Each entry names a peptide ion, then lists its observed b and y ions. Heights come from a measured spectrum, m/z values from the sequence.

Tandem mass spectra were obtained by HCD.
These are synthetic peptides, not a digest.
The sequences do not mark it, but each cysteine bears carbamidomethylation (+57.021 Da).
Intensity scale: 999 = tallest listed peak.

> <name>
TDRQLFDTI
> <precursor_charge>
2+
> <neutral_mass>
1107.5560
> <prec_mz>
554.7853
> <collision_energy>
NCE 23
m/z	Relative intensity	annotation
977.469	805	b8+
876.421	999	b7+
761.394	860	b6+
614.326	674	b5+
501.242	68	b4+
495.245	104	y4+
489.238	940	b8++
438.714	221	b7++
348.177	155	y3+
233.150	695	y2+
217.082	311	b2+
132.102	371	y1+
END

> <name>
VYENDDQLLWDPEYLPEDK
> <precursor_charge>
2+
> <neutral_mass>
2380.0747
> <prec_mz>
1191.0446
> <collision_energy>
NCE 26
m/z	Relative intensity	annotation
1780.770	14	b14+
1760.838	13	y14+
1645.811	12	y13+
1517.752	104	y12+
1404.668	255	y11+
1391.611	102	b11+
1291.584	510	y10+
1276.584	94	b10+
1105.505	481	y9+
1090.505	163	b9+
990.478	635	y8+
977.421	168	b8+
864.337	80	b7+
764.383	87	y6+
736.278	51	b6+
621.251	50	b5+
601.319	243	y5+
488.235	999	y4+
392.182	15	b3+
391.182	9	y3+
263.139	52	b2+
262.140	77	y2+
147.113	9	y1+
END

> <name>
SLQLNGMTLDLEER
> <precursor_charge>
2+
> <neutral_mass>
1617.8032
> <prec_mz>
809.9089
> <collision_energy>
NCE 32
m/z	Relative intensity	annotation
1418.694	87	y12+
1290.636	640	y11+
1177.552	999	y10+
1063.509	761	y9+
1006.487	212	y8+
875.447	581	y7+
774.399	245	y6+
744.371	12	b7+
709.851	15	y12++
661.315	259	y5+
613.330	36	b6+
556.309	16	b5+
546.288	394	y4+
442.266	84	b4+
433.204	100	y3+
329.182	501	b3+
304.162	211	y2+
201.123	329	b2+
175.119	149	y1+
END

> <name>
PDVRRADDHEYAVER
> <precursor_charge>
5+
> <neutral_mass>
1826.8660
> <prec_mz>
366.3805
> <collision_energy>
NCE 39
m/z	Relative intensity	annotation
810.422	5	b7+
766.373	3	y6+
637.330	20	y5+
624.358	7	b5+
596.279	14	b10++
531.757	54	b9++
474.267	118	y4+
468.257	70	b4+
463.228	462	b8++
454.213	16	y11+++
452.220	3	y7++
452.209	3	b11+++
405.714	134	b7++
403.230	161	y3+
397.855	10	b10+++
354.841	17	b9+++
312.682	24	b5++
312.155	4	b3+
309.154	85	b8+++
304.162	394	y2+
270.812	25	b7+++
234.632	2	b4++
213.087	110	b2+
208.791	1	b5+++
202.119	15	y3++
175.119	999	y1+
END

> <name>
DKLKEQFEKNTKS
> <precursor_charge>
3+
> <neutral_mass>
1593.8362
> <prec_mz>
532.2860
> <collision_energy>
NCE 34
m/z	Relative intensity	annotation
1110.543	100	y9+
1018.520	103	b8+
981.500	53	y8+
889.478	45	b7+
853.441	152	y7+
745.404	90	b12++
742.409	72	b6+
706.373	194	y6+
681.357	272	b11++
676.364	999	y11++
630.833	144	b10++
619.822	674	y10++
614.351	89	b5+
577.330	297	y5+
573.811	94	b9++
555.775	129	y9++
509.764	55	b8++
485.308	44	b4+
449.235	191	y4+
445.243	72	b7++
427.224	90	y7++
371.708	48	b6++
357.213	326	b3+
353.690	18	y6++
335.193	93	y3+
307.679	34	b5++
289.169	62	y5++
244.129	501	b2+
234.145	214	y2+
106.050	238	y1+
END